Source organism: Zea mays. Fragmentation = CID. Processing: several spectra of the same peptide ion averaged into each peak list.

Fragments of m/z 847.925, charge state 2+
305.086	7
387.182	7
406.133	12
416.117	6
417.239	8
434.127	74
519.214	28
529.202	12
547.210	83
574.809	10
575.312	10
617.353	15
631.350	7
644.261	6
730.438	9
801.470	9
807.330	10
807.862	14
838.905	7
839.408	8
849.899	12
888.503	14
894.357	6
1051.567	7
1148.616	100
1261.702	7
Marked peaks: 417.239 y3 | 617.353 y5 | 730.438 y6 | 801.470 y7 | 888.503 y8 | 1051.567 y9 | 1148.616 y10 | 574.809 y10 2+ | 1261.702 y11 | 631.350 y11 2+ | 305.086 b3 | 434.127 b4 | 547.210 b5 | 644.261 b6 | 807.330 b7 | 894.357 b8 | 416.117 b4-H2O | 529.202 b5-H2O | 406.133 a4 | 519.214 a5 | 838.905 precursor-H2O 2+ | 839.408 precursor-NH3 2+ | 387.182 int(SGEI) | 575.312 y10 2+ iso1
Interpretation: C(+57.02)SGEIPYSAITVELR (confidence 0.99)
Molecular formula: C73H119N19O25S
Calculated mass: 1693.8345 Da
Bonds covered: 9 of 14